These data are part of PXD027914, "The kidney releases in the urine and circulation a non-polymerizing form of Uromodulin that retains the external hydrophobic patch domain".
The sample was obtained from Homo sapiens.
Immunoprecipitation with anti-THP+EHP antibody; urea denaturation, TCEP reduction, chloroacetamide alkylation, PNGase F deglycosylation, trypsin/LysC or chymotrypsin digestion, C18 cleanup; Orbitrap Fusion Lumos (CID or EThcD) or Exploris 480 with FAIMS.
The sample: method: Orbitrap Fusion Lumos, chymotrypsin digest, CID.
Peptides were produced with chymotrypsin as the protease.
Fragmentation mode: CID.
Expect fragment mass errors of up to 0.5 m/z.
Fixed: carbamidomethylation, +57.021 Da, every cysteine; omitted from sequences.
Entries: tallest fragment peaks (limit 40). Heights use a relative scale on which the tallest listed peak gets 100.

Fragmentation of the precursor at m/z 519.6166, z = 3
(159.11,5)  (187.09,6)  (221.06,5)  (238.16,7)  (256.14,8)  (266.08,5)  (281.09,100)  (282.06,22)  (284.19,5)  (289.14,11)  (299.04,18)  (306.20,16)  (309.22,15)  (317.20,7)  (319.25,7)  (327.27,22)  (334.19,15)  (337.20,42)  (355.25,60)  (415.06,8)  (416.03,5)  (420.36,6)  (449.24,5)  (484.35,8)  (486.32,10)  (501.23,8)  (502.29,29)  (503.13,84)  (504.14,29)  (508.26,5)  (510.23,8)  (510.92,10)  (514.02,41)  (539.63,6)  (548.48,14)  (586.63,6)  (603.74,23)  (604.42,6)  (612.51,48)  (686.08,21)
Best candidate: WFQQKPGQAPRTL 99%
Modifications: none
Formula: C72H109N21O18
Theoretical neutral mass: 1555.8259 Da
Error: +1.3 ppm
Share of listed intensity explained: 24%
Bond coverage: 6 of 12
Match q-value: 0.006
Taxon: Homo sapiens
Precursor neutral mass: 1555.828 Da
Order not fixed by the main ion series: P6-A9, P10-L13
Peak annotations: a2 = 306.20 | b2 = 334.19 | y8(2+) = 420.36 | y9(2+) = 484.35 | y4 = 486.32 | precursor-H2O(3+) = 514.02 | y10(2+) = 548.48 | y11(2+) = 612.51 | y12(2+) = 686.08